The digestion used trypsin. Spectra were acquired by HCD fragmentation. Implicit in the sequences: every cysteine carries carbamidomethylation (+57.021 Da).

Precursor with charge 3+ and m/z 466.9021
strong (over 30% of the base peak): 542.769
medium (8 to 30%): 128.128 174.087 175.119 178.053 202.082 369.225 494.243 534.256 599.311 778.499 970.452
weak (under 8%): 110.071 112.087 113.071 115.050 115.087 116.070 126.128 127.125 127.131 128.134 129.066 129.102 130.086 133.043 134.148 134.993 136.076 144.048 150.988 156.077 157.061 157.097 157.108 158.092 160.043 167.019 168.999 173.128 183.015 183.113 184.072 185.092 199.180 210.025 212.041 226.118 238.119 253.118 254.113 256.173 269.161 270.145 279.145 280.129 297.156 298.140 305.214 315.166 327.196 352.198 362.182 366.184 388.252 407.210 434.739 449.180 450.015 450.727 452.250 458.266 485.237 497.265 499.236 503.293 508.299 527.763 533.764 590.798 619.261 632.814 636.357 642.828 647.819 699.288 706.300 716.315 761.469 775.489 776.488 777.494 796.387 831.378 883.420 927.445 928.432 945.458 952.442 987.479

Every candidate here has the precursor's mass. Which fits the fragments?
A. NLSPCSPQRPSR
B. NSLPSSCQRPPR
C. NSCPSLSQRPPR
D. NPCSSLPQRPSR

B
The number of matched b and y ions is 6 for A, 12 for B, 6 for C and 2 for D.

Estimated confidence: confident
Explained peaks: imm R-NH3 = 112.087, imm C(cam) = 133.043, internal PS-CO = 157.097, y1-H2O = 157.108, y1-NH3 = 158.092, a2 = 174.087, y1 = 175.119, b2-H2O = 184.072, internal PS = 185.092, b2 = 202.082, b3-H2O = 297.156, b3-NH3 = 298.140, b3 = 315.166, y5++ = 327.196, y3-NH3 = 352.198, y9+++ = 362.182, y3 = 369.225, y6++ = 407.210, y7++ = 450.727, y8-H2O++ = 485.237, y8++ = 494.243, y4-NH3 = 508.299, y9-H2O++ = 533.764, y9-NH3++ = 534.256, y9++ = 542.769, y10-NH3++ = 590.798, y10++ = 599.311, y5-NH3 = 636.357, y11++ = 642.828, internal PSSCQR = 716.315, y6-NH3 = 796.387, y7-NH3 = 883.420, y8-NH3 = 970.452, y8 = 987.479